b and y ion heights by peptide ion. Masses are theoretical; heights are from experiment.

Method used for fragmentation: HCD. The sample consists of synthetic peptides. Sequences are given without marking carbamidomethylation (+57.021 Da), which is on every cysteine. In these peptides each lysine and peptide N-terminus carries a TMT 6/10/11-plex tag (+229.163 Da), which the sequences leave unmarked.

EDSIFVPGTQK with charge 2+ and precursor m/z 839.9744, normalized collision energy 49
359.213 25 b1+
376.276 17 y1+
474.240 100 b2+
504.334 6 y2+
561.272 90 b3+
605.382 4 y3+
662.403 4 y4+
674.356 34 b4+
759.456 16 y5+
821.424 13 b5+

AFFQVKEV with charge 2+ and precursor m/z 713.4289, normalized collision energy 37
301.207 100 b1+
448.276 53 b2+
590.368 44 b6++
595.344 34 b3+
604.387 52 y3+
654.889 68 b7++
703.455 30 y4+
723.403 80 b4+
822.471 59 b5+
831.514 24 y5+
978.582 28 y6+
1125.651 41 y7+

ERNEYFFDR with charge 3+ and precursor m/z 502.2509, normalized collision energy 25
175.119 44 y1+
258.161 6 b2++
315.182 3 b3++
374.177 2 y5++
379.703 19 b4++
437.214 7 y3+
461.235 2 b5++
534.769 6 b6++
573.770 2 y8++
584.283 12 y4+
608.303 8 b7++
665.817 100 b8++
747.346 11 y5+
876.389 2 y6+
990.432 4 y7+

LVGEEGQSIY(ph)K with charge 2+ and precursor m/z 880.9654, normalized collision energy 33
343.254 100 b1+
376.276 38 y1+
442.323 75 b2+
499.344 17 b3+
619.305 37 y2+
628.387 37 b4+
709.842 3 y10++
732.389 14 y3+
757.429 37 b5+
814.451 12 b6+
819.422 34 y4+
942.509 19 b7+
1004.502 26 y6+
1029.541 11 b8+
1133.544 8 y7+
1142.625 8 b9+
1262.587 3 y8+
1319.608 25 y9+
1385.655 5 b10+
1418.677 17 y10+

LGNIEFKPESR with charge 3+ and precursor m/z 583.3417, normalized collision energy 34
175.119 20 y1+
262.151 100 y2+
343.254 13 b1+
400.276 4 b2+
423.256 3 y5++
488.246 16 y4+
496.790 19 y6++
514.319 16 b3+
561.311 3 y7++
627.403 8 b4+
630.889 33 b7++
679.416 1 b8++
703.385 8 y10++
743.937 25 b9++
756.445 10 b5+
787.453 8 b10++
845.504 1 y5+
903.514 1 b6+
992.573 2 y6+
1121.615 1 y7+